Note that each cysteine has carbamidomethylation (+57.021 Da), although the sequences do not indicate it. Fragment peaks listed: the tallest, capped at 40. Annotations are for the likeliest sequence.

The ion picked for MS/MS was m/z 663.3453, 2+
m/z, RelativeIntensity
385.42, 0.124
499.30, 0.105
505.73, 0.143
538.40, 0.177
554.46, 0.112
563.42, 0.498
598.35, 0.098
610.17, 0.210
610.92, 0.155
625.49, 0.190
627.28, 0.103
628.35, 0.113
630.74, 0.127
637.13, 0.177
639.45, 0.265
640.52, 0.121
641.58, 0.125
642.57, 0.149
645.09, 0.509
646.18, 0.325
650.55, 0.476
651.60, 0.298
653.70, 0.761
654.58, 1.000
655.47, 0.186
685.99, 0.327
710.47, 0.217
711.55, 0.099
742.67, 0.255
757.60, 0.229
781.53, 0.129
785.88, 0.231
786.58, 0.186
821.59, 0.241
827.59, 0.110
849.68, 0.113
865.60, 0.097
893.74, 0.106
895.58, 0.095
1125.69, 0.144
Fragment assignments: y4 (538.40) | y5 +T (639.45) | y6 +A (710.47) | y7 +A (781.53) | y8 +N (895.58) | y9(2+) +D (505.73) | y10 +D (1125.69) | y10(2+) (563.42) | b6-H2O (598.35) | parent-H2O(2+) (654.58) | y5 13C (640.52) | y6 13C (711.55)
Proposed sequence: SIDDNAATHLIR
Est. probability: 0.99
Modified residues: none
Calculated mass: 1324.6735 Da
Intensity explained: 33%
Bond coverage: 7 of 11
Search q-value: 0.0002
Precursor neutral mass: 1324.676 Da

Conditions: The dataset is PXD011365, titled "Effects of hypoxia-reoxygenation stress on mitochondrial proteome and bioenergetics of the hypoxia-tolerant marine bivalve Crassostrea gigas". This sample is of Magallana gigas origin. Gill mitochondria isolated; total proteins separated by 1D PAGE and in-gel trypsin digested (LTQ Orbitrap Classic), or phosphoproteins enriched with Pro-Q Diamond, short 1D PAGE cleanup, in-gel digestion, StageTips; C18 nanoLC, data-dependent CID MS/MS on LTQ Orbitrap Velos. Recorded for this sample: material: gill mitochondria; extract: phosphoprotein-enriched mitochondrial proteins. Peptides were generated by digestion with trypsin. Fragment masses are of low resolution, good to about 0.5 m/z.